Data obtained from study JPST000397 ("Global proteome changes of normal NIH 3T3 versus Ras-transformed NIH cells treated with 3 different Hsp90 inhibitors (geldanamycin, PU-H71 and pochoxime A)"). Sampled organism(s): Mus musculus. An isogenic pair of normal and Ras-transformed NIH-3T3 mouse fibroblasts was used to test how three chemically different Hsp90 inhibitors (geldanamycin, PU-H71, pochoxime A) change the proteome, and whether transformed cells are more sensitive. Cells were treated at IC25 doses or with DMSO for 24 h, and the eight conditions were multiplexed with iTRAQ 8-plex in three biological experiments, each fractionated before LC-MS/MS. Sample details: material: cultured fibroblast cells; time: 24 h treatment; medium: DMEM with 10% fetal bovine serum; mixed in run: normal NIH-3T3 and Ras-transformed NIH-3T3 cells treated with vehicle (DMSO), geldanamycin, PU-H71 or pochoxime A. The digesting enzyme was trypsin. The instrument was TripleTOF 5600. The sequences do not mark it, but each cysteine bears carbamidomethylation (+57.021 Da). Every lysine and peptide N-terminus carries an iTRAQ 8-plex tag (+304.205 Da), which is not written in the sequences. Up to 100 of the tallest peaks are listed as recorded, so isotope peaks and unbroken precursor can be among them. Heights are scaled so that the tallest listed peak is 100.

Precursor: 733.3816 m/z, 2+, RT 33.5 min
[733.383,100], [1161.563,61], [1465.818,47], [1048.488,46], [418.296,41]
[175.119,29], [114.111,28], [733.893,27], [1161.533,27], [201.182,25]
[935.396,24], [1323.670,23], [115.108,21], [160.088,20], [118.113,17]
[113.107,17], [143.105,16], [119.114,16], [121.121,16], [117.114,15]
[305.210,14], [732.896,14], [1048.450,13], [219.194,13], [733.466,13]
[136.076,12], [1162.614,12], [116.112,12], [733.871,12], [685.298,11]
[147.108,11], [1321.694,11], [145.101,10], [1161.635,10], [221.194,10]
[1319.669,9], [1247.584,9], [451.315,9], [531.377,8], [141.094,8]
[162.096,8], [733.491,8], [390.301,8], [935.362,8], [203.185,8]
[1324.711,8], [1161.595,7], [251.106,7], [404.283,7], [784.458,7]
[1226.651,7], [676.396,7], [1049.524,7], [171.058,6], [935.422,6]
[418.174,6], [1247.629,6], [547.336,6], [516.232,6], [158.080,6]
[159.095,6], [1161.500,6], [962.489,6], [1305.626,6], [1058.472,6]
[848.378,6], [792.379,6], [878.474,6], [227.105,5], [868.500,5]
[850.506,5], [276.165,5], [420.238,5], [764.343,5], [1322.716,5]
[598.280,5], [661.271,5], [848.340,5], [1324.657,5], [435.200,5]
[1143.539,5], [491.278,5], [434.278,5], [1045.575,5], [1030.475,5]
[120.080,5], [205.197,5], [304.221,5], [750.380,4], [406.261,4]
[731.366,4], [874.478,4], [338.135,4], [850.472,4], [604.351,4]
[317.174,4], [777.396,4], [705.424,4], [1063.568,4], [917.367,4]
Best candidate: LISYSYMER - confident
Formula: C59[13C]7H104N15[15N]O19S
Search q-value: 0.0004
From protein: Epoxide hydrolase 1 (Ephx1, Q9D379)
Taxon: Mus musculus
Measured neutral mass: 1464.749 Da
Ion assignments:
* 175.119 = y1
* 435.200 = y3
* 685.298 = y5
* 935.396 = y7
* 1048.488 = y8
* 418.296 = b1
* 531.377 = b2
* 868.500 = b5
* 1162.614 = b7
* 418.174 = y3-NH3
* 917.367 = y7-H2O
* 1030.475 = y8-H2O
* 516.232 = y8-NH3++
* 850.506 = b5-H2O
* 390.301 = a1
* 733.383 = precursor++
* 338.135 = internal SYS
* 136.076 = imm Y
* 305.210 = intact tag
* 113.107 = tag reporter
* 114.111 = tag reporter
* 115.108 = tag reporter
* 116.112 = tag reporter
* 117.114 = tag reporter
* 118.113 = tag reporter
* 119.114 = tag reporter
* 121.121 = tag reporter